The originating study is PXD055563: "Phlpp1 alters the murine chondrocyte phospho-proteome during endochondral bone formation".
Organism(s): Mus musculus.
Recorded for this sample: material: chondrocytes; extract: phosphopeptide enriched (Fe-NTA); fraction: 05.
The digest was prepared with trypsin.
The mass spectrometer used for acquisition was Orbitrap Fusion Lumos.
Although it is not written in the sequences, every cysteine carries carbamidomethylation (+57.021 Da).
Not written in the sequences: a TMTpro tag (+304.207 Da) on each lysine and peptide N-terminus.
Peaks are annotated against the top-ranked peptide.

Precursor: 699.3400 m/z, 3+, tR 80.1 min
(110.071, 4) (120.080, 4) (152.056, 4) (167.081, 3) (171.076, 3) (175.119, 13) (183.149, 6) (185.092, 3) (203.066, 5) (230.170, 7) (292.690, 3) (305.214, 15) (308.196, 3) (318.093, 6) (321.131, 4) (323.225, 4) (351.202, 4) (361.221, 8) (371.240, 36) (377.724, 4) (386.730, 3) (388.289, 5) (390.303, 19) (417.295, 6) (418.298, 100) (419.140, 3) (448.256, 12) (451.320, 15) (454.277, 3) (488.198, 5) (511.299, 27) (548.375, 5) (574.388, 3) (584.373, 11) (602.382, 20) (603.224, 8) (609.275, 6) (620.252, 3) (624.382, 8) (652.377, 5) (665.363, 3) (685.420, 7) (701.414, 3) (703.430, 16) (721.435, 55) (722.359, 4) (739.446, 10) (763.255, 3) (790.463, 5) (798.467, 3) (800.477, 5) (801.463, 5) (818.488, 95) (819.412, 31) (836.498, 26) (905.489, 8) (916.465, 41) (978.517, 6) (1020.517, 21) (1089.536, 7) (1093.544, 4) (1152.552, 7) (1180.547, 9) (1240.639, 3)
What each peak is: {"y1": 175.119, "y3": 371.240, "y5": 609.275, "y6": 722.359, "y7": 819.412, "y8": 916.465, "b1": 418.298, "b3": 602.382, "b4": 703.430, "b5": 790.463, "b6": 905.489, "b7": 1020.517, "b8": 1180.547, "y4-H3PO4": 454.277, "y5-H3PO4": 511.299, "y6-H3PO4": 624.382, "y7-H3PO4": 721.435, "y7-H3PO4++": 361.221, "y8-H3PO4": 818.488, "y9-H3PO4": 978.517, "y10-H3PO4": 1093.544, "b3-H2O": 584.373, "b4-H2O": 685.420, "a1": 390.303, "a3": 574.388, "a8": 1152.552, "internal PS-H2O": 167.081, "internal PS": 185.092, "internal SD": 203.066, "internal PPI": 308.196, "internal SDD": 318.093, "internal TSDD": 419.140, "internal PSTSD": 488.198, "internal PSTSDD": 603.224, "whole tag": 305.214}
What it could be:
1) LPSTSDDCPPIGT[Phospho]PVR	very strong
Modified residues: phosphorylation on T13
Calculated monoisotopic mass: 2094.9982 Da
Mass error: +0.0 ppm
Share of listed intensity explained: 79%
Backbone bonds with an ion: 12 of 15
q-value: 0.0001
Protein: Mediator of RNA polymerase II transcription subunit 1 (Med1, Q925J9)
Protein's organism: Mus musculus
Observed mass: 2094.998 Da